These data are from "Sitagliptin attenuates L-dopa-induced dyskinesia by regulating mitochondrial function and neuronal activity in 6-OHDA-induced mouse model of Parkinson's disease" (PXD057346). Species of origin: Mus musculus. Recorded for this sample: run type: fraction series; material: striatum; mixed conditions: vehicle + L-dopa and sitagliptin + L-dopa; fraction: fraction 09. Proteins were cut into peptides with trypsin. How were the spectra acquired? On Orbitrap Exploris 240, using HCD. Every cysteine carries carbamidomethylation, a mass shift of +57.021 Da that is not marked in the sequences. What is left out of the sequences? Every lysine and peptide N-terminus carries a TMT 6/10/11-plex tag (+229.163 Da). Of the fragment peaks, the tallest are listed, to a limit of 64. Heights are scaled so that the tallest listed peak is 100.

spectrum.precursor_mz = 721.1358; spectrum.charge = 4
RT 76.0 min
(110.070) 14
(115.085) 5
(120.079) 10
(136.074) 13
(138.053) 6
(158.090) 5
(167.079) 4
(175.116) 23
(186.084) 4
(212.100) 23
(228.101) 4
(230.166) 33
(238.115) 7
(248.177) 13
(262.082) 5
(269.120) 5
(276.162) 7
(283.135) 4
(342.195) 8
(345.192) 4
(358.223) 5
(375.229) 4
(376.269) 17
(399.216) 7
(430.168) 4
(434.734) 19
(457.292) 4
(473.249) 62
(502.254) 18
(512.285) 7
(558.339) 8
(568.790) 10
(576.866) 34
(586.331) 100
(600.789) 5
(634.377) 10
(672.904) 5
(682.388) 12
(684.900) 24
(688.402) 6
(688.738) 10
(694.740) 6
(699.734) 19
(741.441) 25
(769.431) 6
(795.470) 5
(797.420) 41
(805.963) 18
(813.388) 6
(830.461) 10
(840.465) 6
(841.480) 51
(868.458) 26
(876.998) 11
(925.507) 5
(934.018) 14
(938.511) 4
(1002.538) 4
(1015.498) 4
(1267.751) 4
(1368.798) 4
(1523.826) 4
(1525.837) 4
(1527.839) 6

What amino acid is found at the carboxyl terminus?
The residue is arginine (R).

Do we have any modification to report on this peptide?
Yes. The peptide carries the following: oxidation on M7.

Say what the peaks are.
m/z 175.116: y_1 +R
m/z 375.229: y_3 +SL
m/z 512.285: y_4 +H
m/z 682.388: y_6 +GL
m/z 795.470: y_7 +L
m/z 576.866: y_8²⁺ +K
m/z 1267.751: y_9 +D
m/z 634.377: y_9²⁺
m/z 1368.798: y_10 +T
m/z 684.900: y_10²⁺
m/z 741.441: y_11²⁺ +I
m/z 805.963: y_12²⁺ +E
m/z 841.480: y_13²⁺ +A
m/z 876.998: y_14²⁺ +A
m/z 934.018: y_15²⁺ +N
m/z 358.223: b_1 +Q
m/z 473.249: b_2 +D
m/z 586.331: b_3 +L
m/z 797.420: b_5 +PN
m/z 868.458: b_6 +A
m/z 1015.498: b_7 +M(ox)
m/z 158.090: y_1-NH3
m/z 925.507: y_15-NH3²⁺
m/z 558.339: a_3
m/z 769.431: a_5
m/z 840.465: a_6
m/z 186.084: internal-NA
m/z 212.100: internal-PN
m/z 262.082: internal-M(ox)N
m/z 283.135: internal-PNA
m/z 430.168: internal-PNAM(ox)
m/z 110.070: imm(H)
m/z 230.166: tag ion

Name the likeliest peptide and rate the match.
QDLPNAM(ox)NAAEITDKLGLHSLR (near certain)

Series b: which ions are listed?
b1, b2, b3, b5, b6 and b7.

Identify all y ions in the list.
y1, y3, y4, y6, y7, y8, y9, y10, y11, y12, y13, y14 and y15.

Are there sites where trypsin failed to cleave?
1 skipped, after K15.